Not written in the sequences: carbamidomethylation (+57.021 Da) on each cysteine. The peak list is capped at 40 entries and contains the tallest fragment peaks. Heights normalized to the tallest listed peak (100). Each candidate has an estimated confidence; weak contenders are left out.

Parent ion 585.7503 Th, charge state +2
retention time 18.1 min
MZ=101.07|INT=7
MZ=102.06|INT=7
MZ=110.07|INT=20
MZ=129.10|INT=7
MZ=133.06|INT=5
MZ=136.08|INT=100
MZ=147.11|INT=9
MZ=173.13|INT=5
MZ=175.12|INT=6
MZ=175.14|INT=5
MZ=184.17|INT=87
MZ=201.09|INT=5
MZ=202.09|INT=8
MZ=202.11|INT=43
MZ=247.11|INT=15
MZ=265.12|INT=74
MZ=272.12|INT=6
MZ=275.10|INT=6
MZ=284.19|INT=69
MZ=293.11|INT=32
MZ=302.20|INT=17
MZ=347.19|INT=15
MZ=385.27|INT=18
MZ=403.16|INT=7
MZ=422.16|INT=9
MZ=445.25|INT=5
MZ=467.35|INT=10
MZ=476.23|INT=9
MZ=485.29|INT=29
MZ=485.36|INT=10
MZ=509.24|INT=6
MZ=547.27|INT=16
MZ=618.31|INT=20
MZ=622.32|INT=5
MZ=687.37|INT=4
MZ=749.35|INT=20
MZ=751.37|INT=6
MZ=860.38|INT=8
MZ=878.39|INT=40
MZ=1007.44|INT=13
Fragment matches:
| m/z | ion |
|---|---|
| 147.11 | y1 |
| 347.19 | y3 |
| 476.23 | y4 |
| 547.27 | y5 |
| 618.31 | y6 |
| 749.35 | y7 |
| 878.39 | y8 |
| 1007.44 | y9 |
| 293.11 | b2 |
| 422.16 | b3 |
| 129.10 | y1-H2O |
| 860.38 | y8-H2O |
| 275.10 | b2-H2O |
| 265.12 | a2 |
| 201.09 | int. AE |
| 272.12 | int. AAE |
| 403.16 | int. EMAA |
| 102.06 | imm. E |
| 136.08 | imm. Y |
Best hit: YEEMAAEAEK
Certainty: 99%
Calculated mass: 1169.4911 Da
Mass error: -4.3 ppm
Share of listed intensity explained: 51%
Order not shown by the fragments: A8-E9

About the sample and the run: The study's record names Homo sapiens and Mycobacterium tuberculosis H37Rv. Proof-of-concept study testing whether pulmonary tuberculosis can be diagnosed from exhaled breath condensate (EBC) by detecting Mycobacterium tuberculosis lipids, lipoarabinomannan and proteins. Label-free proteomics compared individual EBCs from smear-positive adult TB patients and culture- or smear-positive children with healthy adults, healthy children and adults with bacterial pneumonia, and followed some children during anti-TB treatment. Sample details: material: exhaled breath condensate; extract: total protein, trypsin digest. Peptides were produced with trypsin as the protease. Mass spectrometer used: Q Exactive HF-X.